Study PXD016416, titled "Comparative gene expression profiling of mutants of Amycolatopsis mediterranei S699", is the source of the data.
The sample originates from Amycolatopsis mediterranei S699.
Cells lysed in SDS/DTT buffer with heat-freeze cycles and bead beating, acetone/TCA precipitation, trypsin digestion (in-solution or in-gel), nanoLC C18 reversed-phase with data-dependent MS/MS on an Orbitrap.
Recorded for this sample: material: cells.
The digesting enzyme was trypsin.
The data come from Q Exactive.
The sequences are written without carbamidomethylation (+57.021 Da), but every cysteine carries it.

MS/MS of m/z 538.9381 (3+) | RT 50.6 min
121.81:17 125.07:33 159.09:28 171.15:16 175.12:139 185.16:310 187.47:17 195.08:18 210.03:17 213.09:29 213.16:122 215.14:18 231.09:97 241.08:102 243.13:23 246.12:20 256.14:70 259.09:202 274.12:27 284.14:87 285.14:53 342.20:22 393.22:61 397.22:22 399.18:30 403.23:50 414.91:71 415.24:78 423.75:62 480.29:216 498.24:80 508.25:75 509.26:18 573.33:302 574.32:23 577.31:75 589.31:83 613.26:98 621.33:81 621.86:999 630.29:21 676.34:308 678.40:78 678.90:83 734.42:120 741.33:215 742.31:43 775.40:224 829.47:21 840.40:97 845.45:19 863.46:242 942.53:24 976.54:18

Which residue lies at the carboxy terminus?
Arginine, written R.

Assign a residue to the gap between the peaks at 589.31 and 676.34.
A gap of 87.03 fits serine (S), residue mass 87.03.

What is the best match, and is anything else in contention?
{"HFNVDQVVSWVER": "99%"}

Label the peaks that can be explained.
immonium W: 159.09
y1: 175.12
b2: 285.14
b3: 399.18
y3: 403.23
b4: 498.24
y4: 589.31
y5: 676.34
b6: 741.33
y6: 775.40
b7: 840.40
Probably co-isolated: VIELIDAFR [z=2] - b2 213.16, b3 342.20, y3 393.22, y4 508.25, y5 621.33, y6 734.42, y7 863.46, y8 976.54